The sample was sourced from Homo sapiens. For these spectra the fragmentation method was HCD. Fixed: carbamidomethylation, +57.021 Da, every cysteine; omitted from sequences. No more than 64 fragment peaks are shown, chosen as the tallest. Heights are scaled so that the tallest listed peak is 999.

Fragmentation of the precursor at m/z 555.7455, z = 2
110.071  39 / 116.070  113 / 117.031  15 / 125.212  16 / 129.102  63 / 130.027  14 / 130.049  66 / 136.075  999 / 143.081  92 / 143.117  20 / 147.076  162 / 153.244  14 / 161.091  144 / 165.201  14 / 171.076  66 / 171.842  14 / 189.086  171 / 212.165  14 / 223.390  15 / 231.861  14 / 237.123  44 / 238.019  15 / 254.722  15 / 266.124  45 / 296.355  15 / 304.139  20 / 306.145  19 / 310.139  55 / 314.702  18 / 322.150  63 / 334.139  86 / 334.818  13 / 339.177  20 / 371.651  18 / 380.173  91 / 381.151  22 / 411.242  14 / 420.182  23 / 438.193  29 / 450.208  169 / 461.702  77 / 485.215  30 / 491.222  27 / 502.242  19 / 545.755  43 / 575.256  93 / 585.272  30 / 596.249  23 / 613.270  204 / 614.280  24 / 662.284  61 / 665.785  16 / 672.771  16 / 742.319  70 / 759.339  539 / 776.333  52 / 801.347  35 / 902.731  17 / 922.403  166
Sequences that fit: {"STYPSHQYQ": "firm"}
PTMs: none | Chemical formula: C49H67N13O17 | Mass error: -1.2 ppm | Share of listed intensity explained: 79% | Bond coverage: 7 of 8 | Protein: Flavin reductase (NADPH) (BLVRB, P30043) | Stretches of unproven order: S1-T2
Fragment annotation:
147.076 → y1
310.139 → y2
438.193 → y3
575.256 → y4
662.284 → y5
759.339 → y6
380.173 → y6(2+)
922.403 → y7
461.702 → y7(2+)
189.086 → b2
801.347 → b7
130.049 → y1-17
742.319 → y6-17
171.076 → b2-18
334.139 → b3-18
161.091 → a2
266.124 → internal HQ
304.139 → internal PSH-18
322.150 → internal PSH
450.208 → internal PSHQ
485.215 → internal YPSH
613.270 → internal PSHQY
110.071 → immonium H
136.075 → immonium Y